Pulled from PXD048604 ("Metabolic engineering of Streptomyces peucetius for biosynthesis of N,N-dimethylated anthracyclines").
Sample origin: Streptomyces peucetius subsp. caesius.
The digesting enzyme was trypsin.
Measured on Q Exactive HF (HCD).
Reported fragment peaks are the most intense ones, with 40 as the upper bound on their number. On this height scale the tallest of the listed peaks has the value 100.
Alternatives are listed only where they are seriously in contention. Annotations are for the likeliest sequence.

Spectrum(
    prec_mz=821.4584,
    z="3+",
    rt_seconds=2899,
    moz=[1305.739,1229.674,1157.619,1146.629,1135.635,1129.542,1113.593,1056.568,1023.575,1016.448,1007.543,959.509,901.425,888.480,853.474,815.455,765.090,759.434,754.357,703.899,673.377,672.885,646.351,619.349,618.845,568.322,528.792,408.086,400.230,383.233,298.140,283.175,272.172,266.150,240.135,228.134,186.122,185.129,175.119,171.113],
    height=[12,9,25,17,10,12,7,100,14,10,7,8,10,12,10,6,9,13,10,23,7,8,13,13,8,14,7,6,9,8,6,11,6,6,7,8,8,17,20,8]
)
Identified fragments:
b2	171.113
y1	175.119
internal-LA	185.129
internal-GK	186.122
internal-PGK	283.175
internal-PAE	298.140
y10²⁺	528.792
y6	646.351
b15²⁺	703.899
y7	759.434
parent-H2O³⁺	815.455
y8	888.480
y9	959.509
b11	1023.575
y10	1056.568
y23²⁺	1146.629
y11	1157.619
b14	1305.739
Interpretation: AVPGRPLAFGGPGKTPAEISAALER
Confidence in the match: high
Molecular formula: C110H180N32O32; Backbone bonds with an ion: 9 of 24; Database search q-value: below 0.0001; Observed mass: 2461.353 Da; Residues the ladder does not order: A1-V2, P3-G11, P12-K14, S20-E24